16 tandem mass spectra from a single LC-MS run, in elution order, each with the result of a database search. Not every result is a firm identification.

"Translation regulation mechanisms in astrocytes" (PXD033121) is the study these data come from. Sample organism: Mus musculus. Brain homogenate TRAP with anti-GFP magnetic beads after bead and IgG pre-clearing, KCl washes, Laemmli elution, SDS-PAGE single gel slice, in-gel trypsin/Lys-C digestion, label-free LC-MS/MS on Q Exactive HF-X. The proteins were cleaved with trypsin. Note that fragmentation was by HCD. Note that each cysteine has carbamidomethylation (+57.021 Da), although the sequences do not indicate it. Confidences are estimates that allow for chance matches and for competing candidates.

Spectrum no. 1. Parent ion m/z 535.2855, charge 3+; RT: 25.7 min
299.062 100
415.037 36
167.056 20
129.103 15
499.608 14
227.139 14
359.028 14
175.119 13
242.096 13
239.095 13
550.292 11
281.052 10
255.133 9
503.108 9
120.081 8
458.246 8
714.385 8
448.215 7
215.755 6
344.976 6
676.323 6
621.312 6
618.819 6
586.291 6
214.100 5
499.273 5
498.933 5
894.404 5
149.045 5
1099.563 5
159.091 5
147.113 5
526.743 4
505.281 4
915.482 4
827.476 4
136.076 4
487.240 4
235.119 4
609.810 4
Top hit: (+26.02)-DLLHPSPEEEKRK, very low, 35%
Matched peaks:
299.062 100 "?"
415.037 36 "?"
167.056 20 "?"
129.103 15 "y1-H2O"
499.608 14 "?"
227.139 14 "a2"
359.028 14 "?"
175.119 13 "?"
242.096 13 "?"
239.095 13 "?"
550.292 11 "y9++"
281.052 10 "?"
255.133 9 "b2"
503.108 9 "?"
120.081 8 "?"
458.246 8 "y7++"
714.385 8 "?"
448.215 7 "?"
215.755 6 "?"
344.976 6 "?"
676.323 6 "?"
621.312 6 "?"
618.819 6 "y10++"
586.291 6 "?"
214.100 5 "?"
499.273 5 "?"
498.933 5 "?"
894.404 5 "?"
149.045 5 "?"
1099.563 5 "y9"
159.091 5 "?"
147.113 5 "y1"
526.743 4 "?"
505.281 4 "b4"
915.482 4 "y7"
827.476 4 "?"
136.076 4 "?"
487.240 4 "?"
235.119 4 "?"
609.810 4 "y10-H2O++"

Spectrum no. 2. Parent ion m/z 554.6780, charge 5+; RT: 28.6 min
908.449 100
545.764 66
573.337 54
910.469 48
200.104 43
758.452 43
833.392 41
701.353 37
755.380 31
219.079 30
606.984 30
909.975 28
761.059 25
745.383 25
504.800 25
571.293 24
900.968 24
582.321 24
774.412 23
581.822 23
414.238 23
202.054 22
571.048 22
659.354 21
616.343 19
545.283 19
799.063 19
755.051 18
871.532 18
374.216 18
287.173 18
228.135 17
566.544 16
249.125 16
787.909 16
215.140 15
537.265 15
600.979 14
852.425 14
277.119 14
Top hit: GVAM(+15.99)NPVEHPFGGGNH(+15.99)QHIGKPSTIR, very low, 25%; else GVAM(+15.99)NPVEHPFGGGNHQH(+15.99)IGKPSTIR, very low, 5%
Matched peaks (top candidate):
908.449 100 "?"
545.764 66 "?"
573.337 54 "y5"
910.469 48 "y17++ 13C"
200.104 43 "?"
758.452 43 "y7"
833.392 41 "?"
701.353 37 "?"
755.380 31 "?"
219.079 30 "?"
606.984 30 "y17+++"
909.975 28 "y17++"
761.059 25 "y21+++"
745.383 25 "?"
504.800 25 "y9++"
571.293 24 "?"
900.968 24 "y17-H2O++"
582.321 24 "?"
774.412 23 "?"
581.822 23 "?"
414.238 23 "KPST internal"
202.054 22 "?"
571.048 22 "?"
659.354 21 "?"
616.343 19 "?"
545.283 19 "?"
799.063 19 "y22+++"
755.051 18 "?"
871.532 18 "y8"
374.216 18 "?"
287.173 18 "y5++"
228.135 17 "b3"
566.544 16 "?"
249.125 16 "?"
787.909 16 "y15++"
215.140 15 "?"
537.265 15 "?"
600.979 14 "?"
852.425 14 "?"
277.119 14 "?"

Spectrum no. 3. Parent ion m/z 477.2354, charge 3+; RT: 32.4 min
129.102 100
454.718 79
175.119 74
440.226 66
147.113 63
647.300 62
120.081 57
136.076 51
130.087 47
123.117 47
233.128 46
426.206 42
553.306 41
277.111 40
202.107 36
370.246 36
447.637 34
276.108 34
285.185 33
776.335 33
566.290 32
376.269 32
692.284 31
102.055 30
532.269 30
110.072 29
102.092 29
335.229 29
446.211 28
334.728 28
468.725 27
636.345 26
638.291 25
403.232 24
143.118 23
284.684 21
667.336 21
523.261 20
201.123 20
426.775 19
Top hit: (+26.02)-RAGELTEDEVER, medium, 80%
Matched peaks:
129.102 100 "?"
454.718 79 "?"
175.119 74 "y1"
440.226 66 "b4"
147.113 63 "?"
647.300 62 "y5"
120.081 57 "?"
136.076 51 "?"
130.087 47 "?"
123.117 47 "?"
233.128 46 "?"
426.206 42 "?"
553.306 41 "b5"
277.111 40 "?"
202.107 36 "?"
370.246 36 "?"
447.637 34 "?"
276.108 34 "?"
285.185 33 "?"
776.335 33 "y6"
566.290 32 "?"
376.269 32 "?"
692.284 31 "?"
102.055 30 "imm(E)"
532.269 30 "y4"
110.072 29 "?"
102.092 29 "?"
335.229 29 "?"
446.211 28 "?"
334.728 28 "?"
468.725 27 "?"
636.345 26 "b6-H2O"
638.291 25 "?"
403.232 24 "y3"
143.118 23 "?"
284.684 21 "?"
667.336 21 "?"
523.261 20 "?"
201.123 20 "?"
426.775 19 "?"

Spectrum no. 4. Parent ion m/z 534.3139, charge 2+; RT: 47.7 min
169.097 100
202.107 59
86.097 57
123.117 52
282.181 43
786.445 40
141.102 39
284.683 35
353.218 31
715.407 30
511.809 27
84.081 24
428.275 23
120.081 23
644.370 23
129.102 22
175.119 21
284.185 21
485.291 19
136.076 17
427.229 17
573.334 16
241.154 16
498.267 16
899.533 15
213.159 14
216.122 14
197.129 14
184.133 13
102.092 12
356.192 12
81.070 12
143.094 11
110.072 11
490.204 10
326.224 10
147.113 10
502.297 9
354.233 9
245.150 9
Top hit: (+26.02)-AAIAAAAAAAAAK, medium, 80%
Matched peaks:
169.097 100 "b2"
202.107 59 "?"
86.097 57 "imm(L/I)"
123.117 52 "?"
282.181 43 "b3"
786.445 40 "y10"
141.102 39 "a2"
284.683 35 "?"
353.218 31 "b4"
715.407 30 "y9"
511.809 27 "?"
84.081 24 "imm(K-NH3)"
428.275 23 "?"
120.081 23 "?"
644.370 23 "y8"
129.102 22 "y1-H2O"
175.119 21 "?"
284.185 21 "?"
485.291 19 "?"
136.076 17 "?"
427.229 17 "?"
573.334 16 "y7"
241.154 16 "?"
498.267 16 "?"
899.533 15 "y11"
213.159 14 "?"
216.122 14 "?"
197.129 14 "?"
184.133 13 "?"
102.092 12 "?"
356.192 12 "?"
81.070 12 "?"
143.094 11 "?"
110.072 11 "?"
490.204 10 "?"
326.224 10 "?"
147.113 10 "y1"
502.297 9 "y6"
354.233 9 "?"
245.150 9 "?"

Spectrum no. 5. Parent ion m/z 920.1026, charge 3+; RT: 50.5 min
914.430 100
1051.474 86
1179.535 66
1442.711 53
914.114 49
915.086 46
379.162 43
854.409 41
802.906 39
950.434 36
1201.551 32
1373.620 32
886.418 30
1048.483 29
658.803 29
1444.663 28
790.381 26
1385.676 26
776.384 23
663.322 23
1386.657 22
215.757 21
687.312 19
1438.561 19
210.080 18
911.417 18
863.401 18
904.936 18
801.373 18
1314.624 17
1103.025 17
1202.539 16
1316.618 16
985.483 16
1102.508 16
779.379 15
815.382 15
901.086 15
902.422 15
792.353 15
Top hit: (+42.01)-NNRQPYAVSELAGHQTSAESWGTGR, low, 55%
Matched peaks:
914.430 100 "p-NH3+++"
1051.474 86 "y10"
1179.535 66 "y11"
1442.711 53 "b13"
914.114 49 "p-H2O+++"
915.086 46 "?"
379.162 43 "?"
854.409 41 "b15++"
802.906 39 "?"
950.434 36 "y9"
1201.551 32 "b10"
1373.620 32 "y13"
886.418 30 "b7"
1048.483 29 "b19++"
658.803 29 "y12++"
1444.663 28 "y14"
790.381 26 "b14++"
1385.676 26 "b12"
776.384 23 "?"
663.322 23 "y6"
1386.657 22 "?"
215.757 21 "?"
687.312 19 "y13++"
1438.561 19 "?"
210.080 18 "?"
911.417 18 "?"
863.401 18 "y8"
904.936 18 "b16++"
801.373 18 "?"
1314.624 17 "b11"
1103.025 17 "?"
1202.539 16 "?"
1316.618 16 "y12"
985.483 16 "b8"
1102.508 16 "y21++"
779.379 15 "y15++"
815.382 15 "b6"
901.086 15 "?"
902.422 15 "?"
792.353 15 "y7"

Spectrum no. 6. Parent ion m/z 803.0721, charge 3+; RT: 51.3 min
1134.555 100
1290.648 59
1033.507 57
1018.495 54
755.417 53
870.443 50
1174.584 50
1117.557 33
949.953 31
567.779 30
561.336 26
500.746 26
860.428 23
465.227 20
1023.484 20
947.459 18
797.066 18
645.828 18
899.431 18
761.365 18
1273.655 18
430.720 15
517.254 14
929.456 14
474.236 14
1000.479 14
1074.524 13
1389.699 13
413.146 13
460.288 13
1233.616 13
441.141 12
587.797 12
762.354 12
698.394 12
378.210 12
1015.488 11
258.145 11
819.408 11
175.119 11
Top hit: no confident match

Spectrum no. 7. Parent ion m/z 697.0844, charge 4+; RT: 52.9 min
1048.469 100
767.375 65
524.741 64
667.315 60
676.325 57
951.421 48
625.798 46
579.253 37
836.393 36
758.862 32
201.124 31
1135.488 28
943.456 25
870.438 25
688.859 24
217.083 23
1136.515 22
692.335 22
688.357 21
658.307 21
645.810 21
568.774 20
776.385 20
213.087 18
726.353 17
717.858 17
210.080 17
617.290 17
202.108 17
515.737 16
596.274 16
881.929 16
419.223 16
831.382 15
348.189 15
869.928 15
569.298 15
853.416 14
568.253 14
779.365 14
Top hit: not identified

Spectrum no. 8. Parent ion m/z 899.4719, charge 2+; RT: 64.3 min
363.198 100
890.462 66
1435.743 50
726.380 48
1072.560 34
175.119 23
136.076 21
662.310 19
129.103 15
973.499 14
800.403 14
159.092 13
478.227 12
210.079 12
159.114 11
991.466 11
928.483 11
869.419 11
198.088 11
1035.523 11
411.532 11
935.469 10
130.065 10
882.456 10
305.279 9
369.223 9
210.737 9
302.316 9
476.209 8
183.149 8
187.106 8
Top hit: (+42.01)-IGRIEDVTPIPSDSTR, very low, 35%
Matched peaks:
363.198 100 "y3"
890.462 66 "p-H2O++"
1435.743 50 "b13"
726.380 48 "b6"
1072.560 34 "y10"
175.119 23 "y1"
136.076 21 "?"
662.310 19 "y6"
129.103 15 "?"
973.499 14 "y9"
800.403 14 "?"
159.092 13 "?"
478.227 12 "y4"
210.079 12 "?"
159.114 11 "?"
991.466 11 "?"
928.483 11 "?"
869.419 11 "?"
198.088 11 "?"
1035.523 11 "?"
411.532 11 "?"
935.469 10 "?"
130.065 10 "?"
882.456 10 "?"
305.279 9 "?"
369.223 9 "b3"
210.737 9 "?"
302.316 9 "?"
476.209 8 "?"
183.149 8 "?"
187.106 8 "?"

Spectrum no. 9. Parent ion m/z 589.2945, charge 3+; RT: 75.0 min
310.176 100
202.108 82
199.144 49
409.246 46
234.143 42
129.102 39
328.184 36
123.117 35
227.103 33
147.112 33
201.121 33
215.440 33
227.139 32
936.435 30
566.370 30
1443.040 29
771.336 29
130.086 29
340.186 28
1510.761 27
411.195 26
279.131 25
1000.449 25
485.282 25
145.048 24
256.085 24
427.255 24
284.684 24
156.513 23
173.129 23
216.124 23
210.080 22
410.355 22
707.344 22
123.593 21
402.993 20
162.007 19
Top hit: (+42.01)-ALTVPELTQQM(+15.99)FDSK, fairly high, 90%
Matched peaks:
310.176 100 "b3-H2O"
202.108 82 "?"
199.144 49 "a2"
409.246 46 "b4-H2O"
234.143 42 "y2"
129.102 39 "y1-H2O"
328.184 36 "b3"
123.117 35 "?"
227.103 33 "?"
147.112 33 "y1"
201.121 33 "?"
215.440 33 "?"
227.139 32 "b2"
936.435 30 "?"
566.370 30 "?"
1443.040 29 "?"
771.336 29 "y6"
130.086 29 "y1-NH3"
340.186 28 "PEL internal"
1510.761 27 "?"
411.195 26 "?"
279.131 25 "?"
1000.449 25 "y8"
485.282 25 "?"
145.048 24 "?"
256.085 24 "?"
427.255 24 "b4"
284.684 24 "?"
156.513 23 "?"
173.129 23 "?"
216.124 23 "?"
210.080 22 "?"
410.355 22 "?"
707.344 22 "?"
123.593 21 "?"
402.993 20 "?"
162.007 19 "?"

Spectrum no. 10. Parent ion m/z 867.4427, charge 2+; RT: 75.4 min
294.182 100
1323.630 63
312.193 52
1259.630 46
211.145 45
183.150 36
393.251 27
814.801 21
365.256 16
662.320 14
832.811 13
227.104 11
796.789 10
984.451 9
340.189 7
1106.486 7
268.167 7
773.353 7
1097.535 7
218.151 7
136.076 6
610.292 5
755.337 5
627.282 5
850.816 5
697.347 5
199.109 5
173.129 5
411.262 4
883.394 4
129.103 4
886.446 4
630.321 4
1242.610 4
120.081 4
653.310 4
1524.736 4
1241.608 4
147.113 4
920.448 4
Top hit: (+26.02)-ALTVPELTQQM(+15.99)FDAK, fairly high, 85%
Matched peaks:
294.182 100 "b3-H2O"
1323.630 63 "y11"
312.193 52 "b3"
1259.630 46 "y11-CH4SO"
211.145 45 "b2"
183.150 36 "a2"
393.251 27 "b4-H2O"
814.801 21 "?"
365.256 16 "?"
662.320 14 "y11++"
832.811 13 "?"
227.104 11 "PE internal"
796.789 10 "?"
984.451 9 "y8"
340.189 7 "PEL internal"
1106.486 7 "?"
268.167 7 "?"
773.353 7 "?"
1097.535 7 "y9"
218.151 7 "y2"
136.076 6 "?"
610.292 5 "?"
755.337 5 "y6"
627.282 5 "y5"
850.816 5 "?"
697.347 5 "?"
199.109 5 "PE-CO internal"
173.129 5 "?"
411.262 4 "b4"
883.394 4 "y7"
129.103 4 "y1-H2O"
886.446 4 "?"
630.321 4 "y11-CH4SO++"
1242.610 4 "?"
120.081 4 "imm(F)"
653.310 4 "y11-H2O++"
1524.736 4 "?"
1241.608 4 "?"
147.113 4 "y1"
920.448 4 "y8-CH4SO"

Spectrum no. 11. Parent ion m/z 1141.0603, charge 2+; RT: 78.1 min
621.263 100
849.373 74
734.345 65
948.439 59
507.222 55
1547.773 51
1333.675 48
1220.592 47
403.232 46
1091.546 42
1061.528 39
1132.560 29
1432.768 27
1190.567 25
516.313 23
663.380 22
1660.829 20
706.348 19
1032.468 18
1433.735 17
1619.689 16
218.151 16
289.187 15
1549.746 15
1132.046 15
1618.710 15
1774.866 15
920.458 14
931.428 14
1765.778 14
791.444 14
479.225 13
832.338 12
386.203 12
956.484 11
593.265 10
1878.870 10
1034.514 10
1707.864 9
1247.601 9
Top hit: AVATGK(+27.99)MDENQFVAVTSTNAAK, very low, 10%; else QDRASRTYELQNQLAACTR, very low, 10%; else (+27.99)-AVATGKMDENQFVAVTSTNAAK, very low, 5%
Matched peaks (top candidate):
621.263 100 "?"
849.373 74 "?"
734.345 65 "?"
948.439 59 "?"
507.222 55 "?"
1547.773 51 "?"
1333.675 48 "y13-NH3"
1220.592 47 "?"
403.232 46 "y4"
1091.546 42 "?"
1061.528 39 "?"
1132.560 29 "p-NH3++"
1432.768 27 "?"
1190.567 25 "?"
516.313 23 "?"
663.380 22 "?"
1660.829 20 "?"
706.348 19 "?"
1032.468 18 "b20++"
1433.735 17 "?"
1619.689 16 "?"
218.151 16 "y2"
289.187 15 "y3"
1549.746 15 "?"
1132.046 15 "p-H2O++"
1618.710 15 "?"
1774.866 15 "?"
920.458 14 "?"
931.428 14 "b9"
1765.778 14 "?"
791.444 14 "?"
479.225 13 "?"
832.338 12 "?"
386.203 12 "y4-NH3"
956.484 11 "?"
593.265 10 "?"
1878.870 10 "b18"
1034.514 10 "?"
1707.864 9 "?"
1247.601 9 "?"

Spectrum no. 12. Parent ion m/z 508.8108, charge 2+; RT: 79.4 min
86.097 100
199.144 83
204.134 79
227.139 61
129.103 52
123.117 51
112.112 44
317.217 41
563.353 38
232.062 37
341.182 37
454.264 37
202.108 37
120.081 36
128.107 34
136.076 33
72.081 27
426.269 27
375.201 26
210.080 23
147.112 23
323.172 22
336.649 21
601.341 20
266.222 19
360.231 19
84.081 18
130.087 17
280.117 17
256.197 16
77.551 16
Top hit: (+26.02)-LSNIFVIGK, fairly high, 90%
Matched peaks:
86.097 100 "imm(L/I)"
199.144 83 "a2"
204.134 79 "y2"
227.139 61 "b2"
129.103 52 "y1-H2O"
123.117 51 "?"
112.112 44 "a1"
317.217 41 "y3"
563.353 38 "y5"
232.062 37 "?"
341.182 37 "b3"
454.264 37 "b4"
202.108 37 "?"
120.081 36 "imm(F)"
128.107 34 "?"
136.076 33 "?"
72.081 27 "imm(V)"
426.269 27 "a4"
375.201 26 "NIF internal"
210.080 23 "?"
147.112 23 "y1"
323.172 22 "b3-H2O"
336.649 21 "?"
601.341 20 "b5"
266.222 19 "?"
360.231 19 "?"
84.081 18 "imm(K-NH3)"
130.087 17 "y1-NH3"
280.117 17 "?"
256.197 16 "?"
77.551 16 "?"

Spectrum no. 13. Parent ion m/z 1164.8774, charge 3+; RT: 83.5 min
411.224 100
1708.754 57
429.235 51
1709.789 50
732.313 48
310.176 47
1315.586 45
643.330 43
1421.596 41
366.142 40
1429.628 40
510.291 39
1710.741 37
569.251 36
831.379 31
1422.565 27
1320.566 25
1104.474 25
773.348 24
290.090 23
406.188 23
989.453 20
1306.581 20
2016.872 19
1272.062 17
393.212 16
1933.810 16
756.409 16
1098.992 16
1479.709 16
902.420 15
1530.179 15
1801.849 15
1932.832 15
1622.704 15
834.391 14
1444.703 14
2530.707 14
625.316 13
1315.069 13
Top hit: ATLTVDKSSSTAYM(+15.99)ELRSLTSEDSAVYYCAR via the M+1 peak, medium, 65%; else ATLTVDKSSSATYM(+15.99)ELRSLTSEDSAVYYCAR via the M+1 peak, very low, 25%
Matched peaks (top candidate):
411.224 100 "?"
1708.754 57 "?"
429.235 51 "LTVD internal"
1709.789 50 "?"
732.313 48 "y5"
310.176 47 "?"
1315.586 45 "?"
643.330 43 "?"
1421.596 41 "y12"
366.142 40 "?"
1429.628 40 "?"
510.291 39 "?"
1710.741 37 "?"
569.251 36 "y4"
831.379 31 "y6"
1422.565 27 "?"
1320.566 25 "y11"
1104.474 25 "y9"
773.348 24 "?"
290.090 23 "?"
406.188 23 "y3"
989.453 20 "y8"
1306.581 20 "?"
2016.872 19 "?"
1272.062 17 "?"
393.212 16 "?"
1933.810 16 "?"
756.409 16 "?"
1098.992 16 "?"
1479.709 16 "?"
902.420 15 "y7"
1530.179 15 "?"
1801.849 15 "?"
1932.832 15 "?"
1622.704 15 "?"
834.391 14 "?"
1444.703 14 "?"
2530.707 14 "?"
625.316 13 "?"
1315.069 13 "?"

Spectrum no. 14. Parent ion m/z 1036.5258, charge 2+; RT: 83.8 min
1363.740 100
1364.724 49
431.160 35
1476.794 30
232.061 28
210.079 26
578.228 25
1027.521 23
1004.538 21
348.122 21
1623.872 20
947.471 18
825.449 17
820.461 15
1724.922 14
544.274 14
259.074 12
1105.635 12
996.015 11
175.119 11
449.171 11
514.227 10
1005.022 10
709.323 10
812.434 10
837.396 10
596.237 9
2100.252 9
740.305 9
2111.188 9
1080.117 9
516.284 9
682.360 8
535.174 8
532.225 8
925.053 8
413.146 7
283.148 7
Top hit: (+26.02)-M(+15.99)SSTFIGNSTAIQELFKR, low, 40%
Matched peaks:
1363.740 100 "y12"
1364.724 49 "?"
431.160 35 "b4-H2O"
1476.794 30 "y13"
232.061 28 "?"
210.079 26 "?"
578.228 25 "b5-H2O"
1027.521 23 "p-H2O++"
1004.538 21 "?"
348.122 21 "b3"
1623.872 20 "y14"
947.471 18 "?"
825.449 17 "?"
820.461 15 "y6"
1724.922 14 "y15"
544.274 14 "?"
259.074 12 "?"
1105.635 12 "y9"
996.015 11 "?"
175.119 11 "y1"
449.171 11 "b4"
514.227 10 "?"
1005.022 10 "?"
709.323 10 "b6"
812.434 10 "y14++"
837.396 10 "?"
596.237 9 "b5"
2100.252 9 "?"
740.305 9 "?"
2111.188 9 "?"
1080.117 9 "?"
516.284 9 "?"
682.360 8 "y12++"
535.174 8 "?"
532.225 8 "?"
925.053 8 "?"
413.146 7 "?"
283.148 7 "?"

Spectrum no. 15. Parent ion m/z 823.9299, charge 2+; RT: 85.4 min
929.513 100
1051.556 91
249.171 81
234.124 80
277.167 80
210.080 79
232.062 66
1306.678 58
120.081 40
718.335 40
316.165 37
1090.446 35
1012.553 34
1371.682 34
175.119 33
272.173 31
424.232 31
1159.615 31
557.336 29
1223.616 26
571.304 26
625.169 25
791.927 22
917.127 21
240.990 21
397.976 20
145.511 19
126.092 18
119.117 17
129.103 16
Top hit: (+26.02)-LHFFM(+15.99)PGFAPLTAR, low, 40%
Matched peaks:
929.513 100 "y9"
1051.556 91 "?"
249.171 81 "a2"
234.124 80 "?"
277.167 80 "b2"
210.080 79 "?"
232.062 66 "?"
1306.678 58 "?"
120.081 40 "imm(F)"
718.335 40 "b5"
316.165 37 "FAP internal"
1090.446 35 "?"
1012.553 34 "y10-CH4SO"
1371.682 34 "?"
175.119 33 "y1"
272.173 31 "?"
424.232 31 "b3"
1159.615 31 "y11-CH4SO"
557.336 29 "y5"
1223.616 26 "y11"
571.304 26 "b4"
625.169 25 "?"
791.927 22 "p-CH4SO++"
917.127 21 "?"
240.990 21 "?"
397.976 20 "?"
145.511 19 "?"
126.092 18 "?"
119.117 17 "?"
129.103 16 "?"

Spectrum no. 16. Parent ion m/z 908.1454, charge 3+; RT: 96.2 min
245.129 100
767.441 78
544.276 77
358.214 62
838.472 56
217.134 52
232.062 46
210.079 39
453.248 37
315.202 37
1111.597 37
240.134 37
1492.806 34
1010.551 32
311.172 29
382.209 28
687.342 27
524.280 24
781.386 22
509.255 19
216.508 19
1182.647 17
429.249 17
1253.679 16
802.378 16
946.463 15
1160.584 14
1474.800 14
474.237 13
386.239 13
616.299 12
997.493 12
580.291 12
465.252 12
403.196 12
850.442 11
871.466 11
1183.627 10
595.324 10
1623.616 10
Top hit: (+26.02)-AFLADPSAFAAAAPAAAATTAAPAAAAAPAK, low, 40%
Matched peaks:
245.129 100 "b2"
767.441 78 "y9"
544.276 77 "b5"
358.214 62 "b3"
838.472 56 "y10"
217.134 52 "a2"
232.062 46 "?"
210.079 39 "?"
453.248 37 "PAAAAA internal"
315.202 37 "y3"
1111.597 37 "y13"
240.134 37 "AAP internal"
1492.806 34 "y18"
1010.551 32 "y12"
311.172 29 "AAAP internal"
382.209 28 "PAAAA internal"
687.342 27 "?"
524.280 24 "?"
781.386 22 "b8-H2O"
509.255 19 "?"
216.508 19 "?"
1182.647 17 "y14"
429.249 17 "b4"
1253.679 16 "y15"
802.378 16 "?"
946.463 15 "b9"
1160.584 14 "?"
1474.800 14 "y18-H2O"
474.237 13 "PSAFA internal"
386.239 13 "y4"
616.299 12 "?"
997.493 12 "?"
580.291 12 "?"
465.252 12 "?"
403.196 12 "PSAF internal"
850.442 11 "?"
871.466 11 "?"
1183.627 10 "?"
595.324 10 "?"
1623.616 10 "?"